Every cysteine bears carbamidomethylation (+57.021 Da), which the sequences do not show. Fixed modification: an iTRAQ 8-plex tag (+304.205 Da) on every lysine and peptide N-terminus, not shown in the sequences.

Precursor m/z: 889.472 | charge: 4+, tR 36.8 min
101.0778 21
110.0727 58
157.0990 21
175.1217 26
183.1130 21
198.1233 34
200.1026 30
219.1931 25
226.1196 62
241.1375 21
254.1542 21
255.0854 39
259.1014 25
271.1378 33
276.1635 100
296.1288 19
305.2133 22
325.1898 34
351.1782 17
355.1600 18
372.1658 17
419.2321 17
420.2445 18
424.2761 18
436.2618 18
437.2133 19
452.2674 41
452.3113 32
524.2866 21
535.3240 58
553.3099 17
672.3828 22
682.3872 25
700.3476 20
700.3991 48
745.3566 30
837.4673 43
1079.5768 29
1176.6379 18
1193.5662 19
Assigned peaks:
y1 175.1217
y2 276.1635
y6 745.3566
b3 700.3991
b4 837.4673
b4++ 419.2321
b6 1079.5768
b7 1176.6379
b2-H2O 535.3240
b3-H2O 682.3872
int. PQV 325.1898
int. EPQ 355.1600
int. PQVQA 524.2866
imm. H 110.0727
tag ion 305.2133
Interpretation: FTFHLEPQVQAAQVADIPAASQRPEQDTR
Estimated confidence: strong, 90%
PTMs: only the fixed ones
Calculated mass: 3553.8220 Da
Bond coverage: 7 of 28
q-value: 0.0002
From protein: Coiled-coil domain-containing protein 22 (Ccdc22, P86182)

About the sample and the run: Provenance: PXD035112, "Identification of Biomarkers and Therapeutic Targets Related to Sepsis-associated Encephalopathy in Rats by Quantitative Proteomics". The sample was taken from Rattus norvegicus. The study looks for brain proteins altered in sepsis-associated encephalopathy in a rat model. Rats got cecal ligation and puncture (CLP) or sham surgery, whole brains were taken 24 h later, and pooled brain lysates from both groups were compared by isobaric-labelled quantitative proteomics. Recorded for this sample: strain: Sprague-Dawley; material: whole brain tissue; time: 24 h after surgery; mixed groups: cecal ligation and puncture sepsis and sham surgery. Proteolysis: trypsin. Spectra were acquired on TripleTOF 5600.